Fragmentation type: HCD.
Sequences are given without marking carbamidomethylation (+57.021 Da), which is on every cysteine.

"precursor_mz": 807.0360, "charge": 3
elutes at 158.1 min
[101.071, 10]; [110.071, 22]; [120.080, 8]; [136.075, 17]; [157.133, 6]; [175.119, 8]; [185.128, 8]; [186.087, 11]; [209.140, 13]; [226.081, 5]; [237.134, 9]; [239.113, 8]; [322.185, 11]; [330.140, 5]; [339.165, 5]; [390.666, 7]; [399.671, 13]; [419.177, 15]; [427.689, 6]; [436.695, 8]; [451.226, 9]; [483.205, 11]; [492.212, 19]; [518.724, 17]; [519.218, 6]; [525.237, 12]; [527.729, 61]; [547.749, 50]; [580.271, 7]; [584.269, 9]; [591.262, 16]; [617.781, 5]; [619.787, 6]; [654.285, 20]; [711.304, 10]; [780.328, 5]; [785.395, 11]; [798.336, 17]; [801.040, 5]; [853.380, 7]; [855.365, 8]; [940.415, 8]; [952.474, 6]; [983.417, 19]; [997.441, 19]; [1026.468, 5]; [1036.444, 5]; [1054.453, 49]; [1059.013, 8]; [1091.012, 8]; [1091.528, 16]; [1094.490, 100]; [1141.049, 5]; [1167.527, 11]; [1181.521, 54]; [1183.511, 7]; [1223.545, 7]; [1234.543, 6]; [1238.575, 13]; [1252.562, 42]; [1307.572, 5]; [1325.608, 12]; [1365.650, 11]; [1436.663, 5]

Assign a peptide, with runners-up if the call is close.
HTSAGAEGSGQALASPGSCLEEFR [99%]

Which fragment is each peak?
101.071: Imm-Q
110.071: Imm-H
120.080: Imm-F
157.133: int AL-CO
175.119: y(1)
185.128: int AL
186.087: int GQ
239.113: b(2)
322.185: y(2)
330.140: int GSGQ
390.666: b(9)-H2O++
399.671: b(9)++
419.177: b(10)-H2O++
451.226: y(3)
483.205: b(11)-H2O++
492.212: b(11)++
518.724: b(12)-H2O++
519.218: b(12)-NH3++
525.237: b(6)
527.729: b(12)++
547.749: y(9)++
580.271: y(4)
584.269: b(13)++
591.262: y(10)++
617.781: y(11)-H2O++
619.787: b(14)++
654.285: b(7)
711.304: b(8)
780.328: b(9)-H2O
798.336: b(9)
801.040: parent-H2O+++
853.380: y(6)
855.365: b(10)
940.415: y(7)
983.417: b(11)
997.441: y(8)
1036.444: b(12)-H2O
1054.453: b(12)
1091.012: y(22)++
1094.490: y(9)
1167.527: b(13)
1181.521: y(10)
1234.543: y(11)-H2O
1238.575: b(14)
1252.562: y(11)
1307.572: b(15)-H2O
1325.608: b(15)
1365.650: y(12)
1436.663: y(13)

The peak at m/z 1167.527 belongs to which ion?
The identity of the m/z 1167.527 peak is b(13): the first 13 residues (HTSAGAEGSGQAL), charge 1+.

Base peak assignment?
The annotation at m/z 1094.490 is y(9), which stands for the last 9 residues (PGSCLEEFR), charge 1+.